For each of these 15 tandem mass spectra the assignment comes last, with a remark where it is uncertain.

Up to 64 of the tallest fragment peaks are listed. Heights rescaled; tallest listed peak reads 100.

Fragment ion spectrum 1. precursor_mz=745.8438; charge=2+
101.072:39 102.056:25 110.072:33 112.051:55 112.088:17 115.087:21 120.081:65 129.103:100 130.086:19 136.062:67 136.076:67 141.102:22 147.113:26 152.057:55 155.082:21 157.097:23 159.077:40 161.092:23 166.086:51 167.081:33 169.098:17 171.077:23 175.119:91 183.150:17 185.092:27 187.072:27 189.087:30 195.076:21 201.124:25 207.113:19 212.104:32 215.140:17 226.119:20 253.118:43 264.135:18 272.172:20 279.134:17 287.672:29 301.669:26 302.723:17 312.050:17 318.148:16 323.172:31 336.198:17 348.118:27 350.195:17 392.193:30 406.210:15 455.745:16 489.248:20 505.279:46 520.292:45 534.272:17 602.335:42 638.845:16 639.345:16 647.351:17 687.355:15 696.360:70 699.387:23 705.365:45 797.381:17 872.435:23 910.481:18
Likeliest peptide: no confident match

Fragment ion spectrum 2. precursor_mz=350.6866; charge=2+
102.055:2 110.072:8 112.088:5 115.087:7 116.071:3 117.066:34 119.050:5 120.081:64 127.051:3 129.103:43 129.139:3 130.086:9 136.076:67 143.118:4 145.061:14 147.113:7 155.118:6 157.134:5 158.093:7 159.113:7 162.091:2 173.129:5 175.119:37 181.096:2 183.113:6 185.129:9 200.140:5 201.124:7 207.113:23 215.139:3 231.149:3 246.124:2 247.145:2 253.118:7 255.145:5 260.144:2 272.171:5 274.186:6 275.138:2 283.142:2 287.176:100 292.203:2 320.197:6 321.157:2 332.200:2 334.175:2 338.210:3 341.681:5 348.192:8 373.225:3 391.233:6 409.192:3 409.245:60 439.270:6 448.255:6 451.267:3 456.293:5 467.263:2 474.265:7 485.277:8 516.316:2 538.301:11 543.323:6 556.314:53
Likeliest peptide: none found

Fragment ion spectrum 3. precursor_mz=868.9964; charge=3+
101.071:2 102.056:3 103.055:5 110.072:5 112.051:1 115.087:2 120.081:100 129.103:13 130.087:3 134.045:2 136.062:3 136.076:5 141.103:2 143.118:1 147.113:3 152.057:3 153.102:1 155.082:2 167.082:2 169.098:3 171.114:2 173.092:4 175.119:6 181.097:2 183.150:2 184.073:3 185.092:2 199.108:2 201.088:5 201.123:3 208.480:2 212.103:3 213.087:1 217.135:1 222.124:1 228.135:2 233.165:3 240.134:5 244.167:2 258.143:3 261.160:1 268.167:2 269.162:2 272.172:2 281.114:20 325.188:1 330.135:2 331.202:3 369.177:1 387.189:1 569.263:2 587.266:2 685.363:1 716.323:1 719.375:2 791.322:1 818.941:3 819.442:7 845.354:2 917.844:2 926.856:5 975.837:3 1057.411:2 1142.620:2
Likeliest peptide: none found

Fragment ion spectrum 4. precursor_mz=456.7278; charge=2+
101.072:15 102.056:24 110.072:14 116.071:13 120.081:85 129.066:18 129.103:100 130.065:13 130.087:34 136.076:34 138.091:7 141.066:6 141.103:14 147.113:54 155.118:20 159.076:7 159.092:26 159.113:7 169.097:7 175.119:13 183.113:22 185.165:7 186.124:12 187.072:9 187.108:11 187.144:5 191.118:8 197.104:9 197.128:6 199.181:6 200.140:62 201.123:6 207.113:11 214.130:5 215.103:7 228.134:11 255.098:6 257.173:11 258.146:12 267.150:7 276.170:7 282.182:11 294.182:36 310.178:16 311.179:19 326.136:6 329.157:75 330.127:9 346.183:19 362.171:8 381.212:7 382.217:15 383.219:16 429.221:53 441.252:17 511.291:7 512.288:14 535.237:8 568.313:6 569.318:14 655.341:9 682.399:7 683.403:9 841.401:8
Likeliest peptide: QEGSHINK, 0.35; DDLVSHAR, 0.10
What each peak is under the best match: 129.103 y1-H2O, 147.113 y1, 130.087 y1-NH3, 102.056 imm E, 101.072 a1, 110.072 imm H, 655.341 y6, 511.291 y4

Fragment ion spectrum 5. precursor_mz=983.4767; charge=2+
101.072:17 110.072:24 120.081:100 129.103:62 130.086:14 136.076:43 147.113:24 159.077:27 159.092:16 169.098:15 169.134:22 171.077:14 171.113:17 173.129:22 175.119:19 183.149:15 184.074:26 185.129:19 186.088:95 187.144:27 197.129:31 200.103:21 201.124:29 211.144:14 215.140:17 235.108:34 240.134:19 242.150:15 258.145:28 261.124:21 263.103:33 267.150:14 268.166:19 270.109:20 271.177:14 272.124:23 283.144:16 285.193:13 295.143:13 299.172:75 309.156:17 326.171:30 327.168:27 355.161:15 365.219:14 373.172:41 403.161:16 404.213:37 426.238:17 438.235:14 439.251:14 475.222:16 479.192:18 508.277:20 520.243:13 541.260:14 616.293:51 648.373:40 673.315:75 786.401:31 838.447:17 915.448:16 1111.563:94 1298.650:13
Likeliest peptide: no confident match

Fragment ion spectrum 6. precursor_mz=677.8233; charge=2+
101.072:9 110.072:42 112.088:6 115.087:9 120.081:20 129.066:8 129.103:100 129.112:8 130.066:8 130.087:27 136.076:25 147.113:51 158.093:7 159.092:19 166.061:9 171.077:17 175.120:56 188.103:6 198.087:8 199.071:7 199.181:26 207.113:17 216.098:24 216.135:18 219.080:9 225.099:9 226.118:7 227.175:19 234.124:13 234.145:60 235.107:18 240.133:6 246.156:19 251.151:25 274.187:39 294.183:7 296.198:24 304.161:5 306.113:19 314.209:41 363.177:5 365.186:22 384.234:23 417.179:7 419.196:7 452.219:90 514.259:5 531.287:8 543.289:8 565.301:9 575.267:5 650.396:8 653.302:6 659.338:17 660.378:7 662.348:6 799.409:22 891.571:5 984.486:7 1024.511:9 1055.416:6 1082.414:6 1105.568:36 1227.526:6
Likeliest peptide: NTDPQHTEWVK, 0.80
What each peak is: 129.103 y1-H2O, 147.113 y1, 110.072 imm H, 130.087 y1-NH3, 216.098 b2, 799.409 y6, 159.092 imm W, 101.072 imm Q, 1024.511 y8, 198.087 b2-H2O, 543.289 y4-H2O, 199.071 b2-NH3, 188.103 a2, 662.348 y5

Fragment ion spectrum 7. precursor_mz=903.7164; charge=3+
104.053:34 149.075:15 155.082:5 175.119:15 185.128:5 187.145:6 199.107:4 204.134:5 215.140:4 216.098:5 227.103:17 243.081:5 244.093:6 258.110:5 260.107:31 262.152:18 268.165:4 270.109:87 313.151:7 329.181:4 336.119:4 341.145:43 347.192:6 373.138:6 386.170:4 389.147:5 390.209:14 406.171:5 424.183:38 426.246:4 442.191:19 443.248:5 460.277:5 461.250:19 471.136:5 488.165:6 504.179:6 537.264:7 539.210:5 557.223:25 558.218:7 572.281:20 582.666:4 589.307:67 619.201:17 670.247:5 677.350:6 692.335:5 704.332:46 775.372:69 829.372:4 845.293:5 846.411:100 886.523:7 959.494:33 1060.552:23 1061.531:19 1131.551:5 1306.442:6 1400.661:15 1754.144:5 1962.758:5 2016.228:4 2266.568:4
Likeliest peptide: no peptide assigned

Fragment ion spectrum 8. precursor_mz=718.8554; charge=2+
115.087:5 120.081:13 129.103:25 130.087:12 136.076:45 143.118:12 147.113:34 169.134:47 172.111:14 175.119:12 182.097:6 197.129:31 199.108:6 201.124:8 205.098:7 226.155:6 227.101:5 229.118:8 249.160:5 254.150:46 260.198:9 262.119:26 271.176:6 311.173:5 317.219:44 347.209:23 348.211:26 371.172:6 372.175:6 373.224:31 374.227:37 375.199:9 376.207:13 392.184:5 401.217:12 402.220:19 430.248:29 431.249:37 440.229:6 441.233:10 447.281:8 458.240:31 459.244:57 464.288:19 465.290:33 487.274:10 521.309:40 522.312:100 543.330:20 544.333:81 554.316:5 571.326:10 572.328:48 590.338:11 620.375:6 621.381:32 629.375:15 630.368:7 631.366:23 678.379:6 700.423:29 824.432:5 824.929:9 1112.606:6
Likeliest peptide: unassigned

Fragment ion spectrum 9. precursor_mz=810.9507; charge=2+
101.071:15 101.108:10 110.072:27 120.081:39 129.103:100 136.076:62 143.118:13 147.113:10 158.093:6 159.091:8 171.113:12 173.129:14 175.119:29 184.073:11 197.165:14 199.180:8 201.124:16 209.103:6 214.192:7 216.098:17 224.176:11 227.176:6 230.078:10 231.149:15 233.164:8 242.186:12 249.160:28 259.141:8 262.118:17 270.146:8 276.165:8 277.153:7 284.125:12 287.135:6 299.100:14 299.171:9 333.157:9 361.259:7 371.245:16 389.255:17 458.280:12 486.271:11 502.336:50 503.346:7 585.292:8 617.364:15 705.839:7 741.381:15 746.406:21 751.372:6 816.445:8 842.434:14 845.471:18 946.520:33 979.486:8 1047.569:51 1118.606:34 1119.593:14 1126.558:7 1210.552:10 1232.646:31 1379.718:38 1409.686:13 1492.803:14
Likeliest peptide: unknown

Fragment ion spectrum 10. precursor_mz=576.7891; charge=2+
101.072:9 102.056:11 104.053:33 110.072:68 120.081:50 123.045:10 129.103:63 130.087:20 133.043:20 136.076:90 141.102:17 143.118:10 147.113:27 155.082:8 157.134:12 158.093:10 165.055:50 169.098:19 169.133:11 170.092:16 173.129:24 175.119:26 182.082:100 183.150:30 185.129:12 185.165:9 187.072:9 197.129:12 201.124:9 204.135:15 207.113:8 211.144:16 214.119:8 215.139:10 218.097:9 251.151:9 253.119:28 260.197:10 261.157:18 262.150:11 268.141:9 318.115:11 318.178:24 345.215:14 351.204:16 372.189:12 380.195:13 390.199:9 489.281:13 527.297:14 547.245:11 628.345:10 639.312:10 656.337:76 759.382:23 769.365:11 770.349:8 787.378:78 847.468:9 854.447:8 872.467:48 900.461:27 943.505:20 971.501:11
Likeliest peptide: FLEAKMDGGGK, 0.55
What each peak is: 129.103 y1-H2O, 120.081 imm F, 104.053 imm M, 147.113 y1, 318.178 y4, 130.087 y1-NH3, 261.157 b2, 204.135 y2, 372.189 b3-H2O, 102.056 imm E, 390.199 b3

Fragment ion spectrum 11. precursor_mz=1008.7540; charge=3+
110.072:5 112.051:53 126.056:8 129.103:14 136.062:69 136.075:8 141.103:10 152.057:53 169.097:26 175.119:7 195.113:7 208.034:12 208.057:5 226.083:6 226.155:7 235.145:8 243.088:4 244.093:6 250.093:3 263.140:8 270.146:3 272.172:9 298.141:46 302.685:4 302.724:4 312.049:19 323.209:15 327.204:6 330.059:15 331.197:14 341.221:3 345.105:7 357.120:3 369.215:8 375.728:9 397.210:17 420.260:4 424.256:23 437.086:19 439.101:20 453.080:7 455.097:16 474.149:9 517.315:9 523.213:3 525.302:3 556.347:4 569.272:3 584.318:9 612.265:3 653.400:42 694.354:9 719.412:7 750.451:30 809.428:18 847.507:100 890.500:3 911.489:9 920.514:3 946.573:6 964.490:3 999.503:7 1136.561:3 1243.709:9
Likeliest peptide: no reliable match

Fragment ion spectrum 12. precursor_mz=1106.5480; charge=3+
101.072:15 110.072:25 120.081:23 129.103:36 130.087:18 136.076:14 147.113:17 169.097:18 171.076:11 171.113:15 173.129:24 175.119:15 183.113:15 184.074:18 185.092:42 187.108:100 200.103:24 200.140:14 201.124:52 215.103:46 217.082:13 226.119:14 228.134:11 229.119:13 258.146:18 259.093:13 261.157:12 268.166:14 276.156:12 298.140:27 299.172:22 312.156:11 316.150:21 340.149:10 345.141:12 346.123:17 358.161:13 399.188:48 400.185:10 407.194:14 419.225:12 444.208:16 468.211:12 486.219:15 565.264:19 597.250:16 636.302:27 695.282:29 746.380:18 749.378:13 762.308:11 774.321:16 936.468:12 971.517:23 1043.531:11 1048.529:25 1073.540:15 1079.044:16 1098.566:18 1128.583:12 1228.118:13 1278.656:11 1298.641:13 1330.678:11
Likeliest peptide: SLIPPTYEASFEHDDWVSAVDVLSATSPAGR, 0.30; AVPPEGFEAYFGKPPYYRFIEPDRDVEK via the M+1 peak, 0.25
What each peak is under the best match: 201.124 b2, 110.072 imm H, 173.129 a2, 120.081 imm F, 746.380 y8, 175.119 y1, 1073.540 y11, 183.113 b2-H2O, 136.076 imm Y, 1330.678 y14

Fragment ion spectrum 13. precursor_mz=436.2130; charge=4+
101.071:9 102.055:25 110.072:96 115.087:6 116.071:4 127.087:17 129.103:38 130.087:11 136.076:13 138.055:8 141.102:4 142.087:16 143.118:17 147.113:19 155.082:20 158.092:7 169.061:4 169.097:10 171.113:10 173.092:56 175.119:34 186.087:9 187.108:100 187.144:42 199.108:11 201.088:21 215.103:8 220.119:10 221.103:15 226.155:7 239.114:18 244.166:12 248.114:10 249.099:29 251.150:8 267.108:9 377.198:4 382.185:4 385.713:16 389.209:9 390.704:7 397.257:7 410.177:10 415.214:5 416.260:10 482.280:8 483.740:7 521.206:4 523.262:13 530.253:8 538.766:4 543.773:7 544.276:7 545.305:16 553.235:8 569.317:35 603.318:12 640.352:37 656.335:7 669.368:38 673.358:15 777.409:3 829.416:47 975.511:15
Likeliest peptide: DVANTHEPTHASGLHR, 0.90
Protein: Uncharacterized protein (NCU08695, Q7S855)
Species: Neurospora crassa
What each peak is: 187.108 a2, 110.072 imm H, 640.352 y6, 569.317 y5, 175.119 y1, 102.055 imm E, 975.511 y9, 389.209 y7 2+, 215.103 b2, 482.280 y4, 158.092 y1-NH3, 544.276 y10-H2O 2+ isotope, 543.773 y10-H2O 2+, 777.409 y7

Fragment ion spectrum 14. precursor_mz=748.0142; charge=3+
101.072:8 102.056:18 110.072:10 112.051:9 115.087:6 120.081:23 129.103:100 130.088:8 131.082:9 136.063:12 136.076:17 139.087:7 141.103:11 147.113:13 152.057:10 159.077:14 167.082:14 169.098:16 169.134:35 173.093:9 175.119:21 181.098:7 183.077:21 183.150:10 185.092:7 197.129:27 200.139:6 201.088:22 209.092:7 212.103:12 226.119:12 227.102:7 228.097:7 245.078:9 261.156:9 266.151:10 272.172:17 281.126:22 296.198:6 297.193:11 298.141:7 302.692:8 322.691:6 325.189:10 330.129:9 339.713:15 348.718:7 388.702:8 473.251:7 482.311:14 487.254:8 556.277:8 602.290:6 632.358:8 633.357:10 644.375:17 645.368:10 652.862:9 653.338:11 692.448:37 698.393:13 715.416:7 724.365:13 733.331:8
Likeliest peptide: unidentified

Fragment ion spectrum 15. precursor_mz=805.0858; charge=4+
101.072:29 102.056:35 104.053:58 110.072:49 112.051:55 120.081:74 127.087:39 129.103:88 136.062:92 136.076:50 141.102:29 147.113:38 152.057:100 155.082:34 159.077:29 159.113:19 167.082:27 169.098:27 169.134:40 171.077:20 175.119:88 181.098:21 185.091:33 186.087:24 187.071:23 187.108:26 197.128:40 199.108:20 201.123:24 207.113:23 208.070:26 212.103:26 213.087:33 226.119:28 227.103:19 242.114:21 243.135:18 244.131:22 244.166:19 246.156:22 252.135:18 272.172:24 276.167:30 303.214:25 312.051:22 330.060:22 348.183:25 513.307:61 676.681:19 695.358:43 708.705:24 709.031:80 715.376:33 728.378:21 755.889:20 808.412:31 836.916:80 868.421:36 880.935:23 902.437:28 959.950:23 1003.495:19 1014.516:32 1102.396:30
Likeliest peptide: VPEADMDGDGDVDMGGEAARQPS[Phospho]AAPSQAHR, 0.90
Protein: DNA replication licensing factor MCM6 (NCU05194, Q7S9D8)
Species: Neurospora crassa
What each peak is: 175.119 y1, 836.916 y17-H3PO4 2+, 104.053 imm M, 110.072 imm H, 695.358 y6, 197.128 b2, 169.134 a2, 102.056 imm E, 715.376 y14-H3PO4 2+, 808.412 y16-H3PO4 2+, 1102.396 b11, 101.072 imm Q, 902.437 y18-H3PO4 2+, 348.183 y6 2+, 959.950 y19-H3PO4 2+

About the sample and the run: organism=Neurospora crassa. Protease: trypsin. The peptides were measured on Q Exactive.